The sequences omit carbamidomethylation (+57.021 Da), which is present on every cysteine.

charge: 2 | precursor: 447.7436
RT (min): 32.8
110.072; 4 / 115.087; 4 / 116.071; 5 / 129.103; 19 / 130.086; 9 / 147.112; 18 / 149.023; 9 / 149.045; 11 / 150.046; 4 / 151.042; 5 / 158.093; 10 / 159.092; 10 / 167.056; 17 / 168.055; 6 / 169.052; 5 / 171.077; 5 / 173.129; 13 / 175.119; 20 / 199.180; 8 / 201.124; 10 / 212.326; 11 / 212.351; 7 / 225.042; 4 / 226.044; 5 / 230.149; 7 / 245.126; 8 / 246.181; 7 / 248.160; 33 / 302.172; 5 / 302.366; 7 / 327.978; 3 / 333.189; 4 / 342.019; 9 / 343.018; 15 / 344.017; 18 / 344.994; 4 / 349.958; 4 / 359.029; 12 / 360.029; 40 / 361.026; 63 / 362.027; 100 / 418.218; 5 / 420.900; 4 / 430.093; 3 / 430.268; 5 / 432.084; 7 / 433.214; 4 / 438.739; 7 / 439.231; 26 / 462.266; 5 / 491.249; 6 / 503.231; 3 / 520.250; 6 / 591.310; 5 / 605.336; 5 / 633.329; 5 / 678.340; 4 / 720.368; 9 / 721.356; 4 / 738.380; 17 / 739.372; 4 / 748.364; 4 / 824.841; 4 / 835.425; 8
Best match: RFESISR
ID confidence: high, 99%
Modifications: none; Elemental formula: C38H63N13O12; Monoisotopic mass: 893.4719 Da; Mass error: +0.8 ppm; Intensity explained: 19%; Bond coverage: 6 of 6; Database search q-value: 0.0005; Source protein: ATP-dependent bile acid permease (YBT1, P32386); Residues: 1231-1237; Measured neutral mass: 893.473 Da; Order not shown by the fragments: none
Interpreted peaks:
110.072; 4 [?] / 115.087; 4 [?] / 116.071; 5 [?] / 129.103; 19 [?] / 130.086; 9 [?] / 147.112; 18 [?] / 149.023; 9 [?] / 149.045; 11 [?] / 150.046; 4 [?] / 151.042; 5 [?] / 158.093; 10 [y1-NH3] / 159.092; 10 [?] / 167.056; 17 [?] / 168.055; 6 [?] / 169.052; 5 [?] / 171.077; 5 [?] / 173.129; 13 [?] / 175.119; 20 [y1] / 199.180; 8 [?] / 201.124; 10 [?] / 212.326; 11 [?] / 212.351; 7 [?] / 225.042; 4 [?] / 226.044; 5 [?] / 230.149; 7 [?] / 245.126; 8 [y2-NH3] / 246.181; 7 [?] / 248.160; 33 [?] / 302.172; 5 [?] / 302.366; 7 [?] / 327.978; 3 [?] / 333.189; 4 [?] / 342.019; 9 [?] / 343.018; 15 [?] / 344.017; 18 [?] / 344.994; 4 [?] / 349.958; 4 [?] / 359.029; 12 [?] / 360.029; 40 [?] / 361.026; 63 [?] / 362.027; 100 [?] / 418.218; 5 [?] / 420.900; 4 [?] / 430.093; 3 [?] / 430.268; 5 [?] / 432.084; 7 [?] / 433.214; 4 [b3] / 438.739; 7 [p-H2O++] / 439.231; 26 [p-NH3++] / 462.266; 5 [y4] / 491.249; 6 [?] / 503.231; 3 [b4-NH3] / 520.250; 6 [b4] / 591.310; 5 [y5] / 605.336; 5 [a5] / 633.329; 5 [b5] / 678.340; 4 [?] / 720.368; 9 [b6] / 721.356; 4 [y6-NH3] / 738.380; 17 [y6] / 739.372; 4 [?] / 748.364; 4 [?] / 824.841; 4 [?] / 835.425; 8 [?]

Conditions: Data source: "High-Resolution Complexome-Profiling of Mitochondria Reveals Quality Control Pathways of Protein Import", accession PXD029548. Species: Saccharomyces cerevisiae. Recorded for this sample: material: isolated mitochondria; extract: digitonin-solubilised protein complexes, blue native gel slice; fraction: gel slice 113. The peptides come from proteins digested with trypsin. Instrument | Orbitrap Exploris 480.